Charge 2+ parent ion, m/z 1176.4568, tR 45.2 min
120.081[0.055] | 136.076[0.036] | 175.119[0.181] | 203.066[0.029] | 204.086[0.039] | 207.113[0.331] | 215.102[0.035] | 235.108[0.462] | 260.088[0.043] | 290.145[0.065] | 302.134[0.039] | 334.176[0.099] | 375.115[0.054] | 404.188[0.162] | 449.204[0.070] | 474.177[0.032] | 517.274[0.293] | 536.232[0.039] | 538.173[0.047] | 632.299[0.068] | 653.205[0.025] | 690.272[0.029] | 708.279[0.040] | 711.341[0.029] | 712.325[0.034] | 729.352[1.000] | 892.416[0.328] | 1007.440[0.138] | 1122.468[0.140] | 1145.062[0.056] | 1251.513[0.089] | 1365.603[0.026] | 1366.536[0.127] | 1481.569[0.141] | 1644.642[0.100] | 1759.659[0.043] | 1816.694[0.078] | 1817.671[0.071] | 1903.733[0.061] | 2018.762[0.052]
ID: SFVDSGDYDDEDDYPDLNDR
Match probability: 99%
Next best: none
Modifications: none
Mass error: +0.2 ppm
Bond coverage: 18 of 19
Protein match: Allograft inflammatory factor 1 (AIF1, A0A2B4SZJ4)
Residues: 29-48
Protein's organism: Stylophora pistillata
Residues the ladder does not order: S1-F2
Peak labels: imm. F at 120.081, imm. Y at 136.076, y(1) at 175.119, internal DS at 203.066, a(2) at 207.113, internal VD at 215.102, b(2) at 235.108, internal DSG at 260.088, y(2) at 290.145, internal VDS at 302.134, b(3) at 334.176, internal DSGD at 375.115, y(3) at 404.188, b(4) at 449.204, y(4) at 517.274, b(5) at 536.232, y(5) at 632.299, b(7)-H2O at 690.272, b(7) at 708.279, y(6)-H2O at 711.341, y(6)-NH3 at 712.325, y(6) at 729.352, y(7) at 892.416, y(8) at 1007.440, y(9) at 1122.468, y(10) at 1251.513, y(11) at 1366.536, y(12) at 1481.569, y(13) at 1644.642, y(14) at 1759.659, y(15) at 1816.694, y(16) at 1903.733, y(17) at 2018.762

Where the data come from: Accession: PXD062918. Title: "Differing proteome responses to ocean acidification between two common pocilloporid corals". Species of origin: Stylophora pistillata. Sample conditions: material: whole body tissue; treatment: seawater pCO2 ~940 ppm; time: 62 days; medium: seawater at 28 C; method: Q Exactive HF, label-free. The sample was digested using trypsin. Spectra were acquired by HCD fragmentation.